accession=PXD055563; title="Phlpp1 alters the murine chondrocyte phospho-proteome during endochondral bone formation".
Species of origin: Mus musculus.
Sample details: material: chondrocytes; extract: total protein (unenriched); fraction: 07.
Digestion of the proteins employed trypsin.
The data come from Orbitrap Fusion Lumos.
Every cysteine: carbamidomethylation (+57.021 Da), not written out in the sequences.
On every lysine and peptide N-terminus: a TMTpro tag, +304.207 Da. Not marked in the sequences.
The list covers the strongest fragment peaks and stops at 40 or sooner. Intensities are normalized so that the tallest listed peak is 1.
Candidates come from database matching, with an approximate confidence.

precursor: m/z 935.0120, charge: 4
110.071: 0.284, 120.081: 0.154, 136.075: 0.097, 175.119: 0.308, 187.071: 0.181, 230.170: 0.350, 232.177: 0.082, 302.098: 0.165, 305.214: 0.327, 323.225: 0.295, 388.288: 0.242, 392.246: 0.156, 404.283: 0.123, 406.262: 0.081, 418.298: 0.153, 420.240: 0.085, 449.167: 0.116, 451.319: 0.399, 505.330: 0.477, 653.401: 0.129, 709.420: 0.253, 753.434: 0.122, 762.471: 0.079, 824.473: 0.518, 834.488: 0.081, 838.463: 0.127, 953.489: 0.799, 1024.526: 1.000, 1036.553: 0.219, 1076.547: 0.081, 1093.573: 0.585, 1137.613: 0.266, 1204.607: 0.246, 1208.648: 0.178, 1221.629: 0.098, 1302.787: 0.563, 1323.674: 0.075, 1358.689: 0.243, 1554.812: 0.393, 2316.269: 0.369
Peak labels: y1 at 175.119, y7 at 753.434, y8 at 824.473, y10 at 1036.553, y11 at 1093.573, y12 at 1221.629, y13 at 1358.689, y15 at 1554.812, y19 at 2316.269, b1 at 392.246, b2 at 505.330, b4 at 709.420, b5 at 838.463, b6 at 953.489, b7 at 1024.526, b8 at 1137.613, b9 at 1208.648, y11-NH3 at 1076.547, y12-NH3 at 1204.607, internal-GE at 187.071, internal-GED at 302.098, internal-FGED at 449.167, internal-SIEK at 762.471, H immonium at 110.071, F immonium at 120.081, intact tag at 305.214
Interpretation: SIFGEDALANVSIEKPVHQGPDAAVTGHIR (prob. 99%)
PTMs: only the fixed ones
Intensity explained: 74%
Backbone bonds with an ion: 17 of 29
Species: Mus musculus
Observed mass: 3736.019 Da